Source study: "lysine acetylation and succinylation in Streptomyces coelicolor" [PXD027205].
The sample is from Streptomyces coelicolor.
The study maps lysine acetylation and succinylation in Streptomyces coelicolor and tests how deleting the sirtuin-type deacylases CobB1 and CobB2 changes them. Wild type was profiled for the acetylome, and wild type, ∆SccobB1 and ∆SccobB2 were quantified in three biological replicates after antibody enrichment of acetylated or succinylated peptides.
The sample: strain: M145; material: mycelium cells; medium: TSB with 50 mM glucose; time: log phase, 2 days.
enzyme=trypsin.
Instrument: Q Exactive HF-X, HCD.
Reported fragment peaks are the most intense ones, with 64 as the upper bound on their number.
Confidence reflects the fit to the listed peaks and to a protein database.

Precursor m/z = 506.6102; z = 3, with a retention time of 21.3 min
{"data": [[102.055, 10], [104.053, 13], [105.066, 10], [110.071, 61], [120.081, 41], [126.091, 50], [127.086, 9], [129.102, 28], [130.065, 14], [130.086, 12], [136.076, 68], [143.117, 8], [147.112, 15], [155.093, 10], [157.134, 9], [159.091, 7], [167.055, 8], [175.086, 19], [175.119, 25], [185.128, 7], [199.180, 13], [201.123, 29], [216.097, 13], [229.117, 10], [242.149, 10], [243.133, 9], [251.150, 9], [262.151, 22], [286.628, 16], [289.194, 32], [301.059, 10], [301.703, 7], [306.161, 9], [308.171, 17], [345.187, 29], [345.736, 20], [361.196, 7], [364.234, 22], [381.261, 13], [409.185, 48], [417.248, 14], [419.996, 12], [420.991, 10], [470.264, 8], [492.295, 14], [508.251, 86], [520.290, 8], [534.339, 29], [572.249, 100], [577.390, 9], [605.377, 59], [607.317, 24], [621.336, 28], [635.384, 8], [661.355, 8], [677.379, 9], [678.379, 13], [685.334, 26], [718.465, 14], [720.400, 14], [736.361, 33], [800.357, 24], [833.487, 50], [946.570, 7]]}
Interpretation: LLHK(+42.01)ALDIYM(+15.99)SR
How sure: firm
Chemical formula: C68H112N18O19S; Calculated mass: 1516.8072 Da; Explained intensity: 70%; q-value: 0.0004; Species: Streptomyces coelicolor
Assigned peaks: 175.119 y1 +R, 262.151 y2 +S, 409.185 y3 +M(+15.99), 572.249 y4 +Y, 286.628 y4^2, 685.334 y5 +I, 800.357 y6 +D, 364.234 b3 +LLH, 534.339 b4 +K(+42.01), 605.377 b5 +A, 718.465 b6 +L, 833.487 b7 +D, 417.248 b7^2, 946.570 b8 +I, 345.187 y3-CH4SO, 508.251 y4-CH4SO, 621.336 y5-CH4SO, 736.361 y6-CH4SO, 199.180 a2, 157.134 internal-AL-CO, 185.128 internal-AL, 201.123 internal-LD-CO, 229.117 internal-LD, 242.149 internal-K(+42.01)A, 251.150 internal-LH, 308.171 internal-HK(+42.01), 470.264 internal-K(+42.01)ALD, 492.295 internal-LHK(+42.01)A, 104.053 M immonium, 110.071 H immonium, 126.091 K(ac)-NH3 immonium, 136.076 Y immonium, 143.117 K(ac) immonium